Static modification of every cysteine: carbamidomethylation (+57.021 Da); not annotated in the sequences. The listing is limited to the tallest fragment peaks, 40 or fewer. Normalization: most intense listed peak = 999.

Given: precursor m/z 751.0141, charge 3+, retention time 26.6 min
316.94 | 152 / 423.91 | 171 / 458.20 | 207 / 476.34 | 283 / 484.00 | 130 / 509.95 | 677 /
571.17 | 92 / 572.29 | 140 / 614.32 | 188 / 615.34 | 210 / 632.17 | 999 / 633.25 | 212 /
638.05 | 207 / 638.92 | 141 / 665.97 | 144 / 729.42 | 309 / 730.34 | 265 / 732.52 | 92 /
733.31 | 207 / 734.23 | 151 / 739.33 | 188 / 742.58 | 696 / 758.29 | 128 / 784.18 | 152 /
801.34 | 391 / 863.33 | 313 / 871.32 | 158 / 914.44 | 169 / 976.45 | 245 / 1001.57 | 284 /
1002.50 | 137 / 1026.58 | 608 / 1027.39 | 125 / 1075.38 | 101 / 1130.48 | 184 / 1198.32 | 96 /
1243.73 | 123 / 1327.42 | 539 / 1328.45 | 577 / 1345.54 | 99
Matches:
  AQENEIIQAM[+15.9949]EDNDDMKLK (prob. 40%)
  AQENEIIQAMEDNDDM[+15.9949]KLK (prob. 20%)
  something unlisted (prob. 40%)
The doubt is over which residue is modified.
Peaks accounted for for the first candidate:
316.94 | 152 unknown / 423.91 | 171 unknown / 458.20 | 207 unknown / 476.34 | 283 unknown / 484.00 | 130 unknown / 509.95 | 677 unknown /
571.17 | 92 unknown / 572.29 | 140 b5 / 614.32 | 188 unknown / 615.34 | 210 unknown / 632.17 | 999 unknown / 633.25 | 212 unknown /
638.05 | 207 unknown / 638.92 | 141 unknown / 665.97 | 144 unknown / 729.42 | 309 unknown / 730.34 | 265 unknown / 732.52 | 92 unknown /
733.31 | 207 unknown / 734.23 | 151 unknown / 739.33 | 188 unknown / 742.58 | 696 unknown / 758.29 | 128 unknown / 784.18 | 152 y13^2 /
801.34 | 391 unknown / 863.33 | 313 y7 / 871.32 | 158 unknown / 914.44 | 169 unknown / 976.45 | 245 unknown / 1001.57 | 284 unknown /
1002.50 | 137 unknown / 1026.58 | 608 y17^2 / 1027.39 | 125 unknown / 1075.38 | 101 unknown / 1130.48 | 184 unknown / 1198.32 | 96 unknown /
1243.73 | 123 unknown / 1327.42 | 539 unknown / 1328.45 | 577 unknown / 1345.54 | 99 unknown

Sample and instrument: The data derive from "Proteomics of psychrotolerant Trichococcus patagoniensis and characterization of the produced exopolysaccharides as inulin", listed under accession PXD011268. Species of origin: Trichococcus patagoniensis. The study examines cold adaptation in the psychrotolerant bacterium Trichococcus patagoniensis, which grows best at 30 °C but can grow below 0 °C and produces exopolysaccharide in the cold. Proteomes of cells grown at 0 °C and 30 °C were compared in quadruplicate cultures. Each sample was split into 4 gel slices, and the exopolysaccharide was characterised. Sample details: strain: DSM 18806T; material: cells; treatment: growth at 30 °C; extract: French press lysate, in-gel tryptic digest; fraction: gel slice b. enzyme=trypsin. Precursors were fragmented using CID; instrument: LTQ Orbitrap. The fragment scans are low resolution (about ±0.5 m/z).